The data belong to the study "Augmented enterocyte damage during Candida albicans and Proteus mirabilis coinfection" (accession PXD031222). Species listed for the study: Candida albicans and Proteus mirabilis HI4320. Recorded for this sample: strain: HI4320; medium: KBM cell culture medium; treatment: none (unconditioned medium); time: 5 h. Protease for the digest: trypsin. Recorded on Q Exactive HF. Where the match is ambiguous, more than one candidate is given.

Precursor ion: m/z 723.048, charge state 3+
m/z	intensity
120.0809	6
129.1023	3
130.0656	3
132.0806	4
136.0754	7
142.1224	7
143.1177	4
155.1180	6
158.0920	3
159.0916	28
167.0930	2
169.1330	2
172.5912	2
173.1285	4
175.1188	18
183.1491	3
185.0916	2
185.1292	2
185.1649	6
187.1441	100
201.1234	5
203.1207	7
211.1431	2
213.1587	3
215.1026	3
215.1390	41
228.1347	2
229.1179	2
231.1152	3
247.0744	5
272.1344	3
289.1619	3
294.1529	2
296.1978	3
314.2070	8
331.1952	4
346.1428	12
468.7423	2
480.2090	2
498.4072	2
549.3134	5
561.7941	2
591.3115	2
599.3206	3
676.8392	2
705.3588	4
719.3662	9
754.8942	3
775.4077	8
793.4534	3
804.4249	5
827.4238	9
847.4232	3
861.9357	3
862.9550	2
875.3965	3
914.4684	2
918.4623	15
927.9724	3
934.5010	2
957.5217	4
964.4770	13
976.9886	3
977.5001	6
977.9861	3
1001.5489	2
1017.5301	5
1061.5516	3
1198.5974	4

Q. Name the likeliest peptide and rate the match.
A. TIVMDVVGHHFRPEFINR (very strong, 99%)

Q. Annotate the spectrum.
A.
| m/z | ion |
|---|---|
| 120.0809 | Imm-F |
| 158.0920 | y_1-NH3 |
| 175.1188 | y_1 |
| 185.1649 | internal-IV-CO |
| 187.1441 | a_2 |
| 203.1207 | internal-VM-CO |
| 213.1587 | internal-IV |
| 215.1026 | internal-DV |
| 215.1390 | b_2 |
| 228.1347 | internal-IN |
| 231.1152 | internal-VM |
| 247.0744 | internal-MD |
| 272.1344 | y_2-NH3 |
| 289.1619 | y_2 |
| 294.1529 | internal-VGH |
| 296.1978 | b_3-H2O |
| 314.2070 | b_3 |
| 346.1428 | internal-VMD |
| 549.3134 | y_4 |
| 599.3206 | y_9-H2O++ |
| 676.8392 | y_10++ |
| 705.3588 | y_11++ |
| 754.8942 | y_12++ |
| 775.4077 | y_6 |
| 804.4249 | y_13++ |
| 861.9357 | y_14++ |
| 914.4684 | y_7-NH3 |
| 918.4623 | y_15-H2O++ |
| 976.9886 | y_16++ |
| 1061.5516 | y_8-NH3 |
| 1198.5974 | y_9-NH3 |

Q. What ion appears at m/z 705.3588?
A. The ion y_11++ gives the peak at m/z 705.3588; it corresponds to the last 11 residues (GHHFRPEFINR), charge 2+.

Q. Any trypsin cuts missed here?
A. No.

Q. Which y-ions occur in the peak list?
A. y1, y2, y4, y6, y10, y11, y12, y13, y14 and y16.

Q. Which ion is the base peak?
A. m/z: 187.1441 | Ion: a_2 | Description: the first 2 residues (TI), charge 1+, minus CO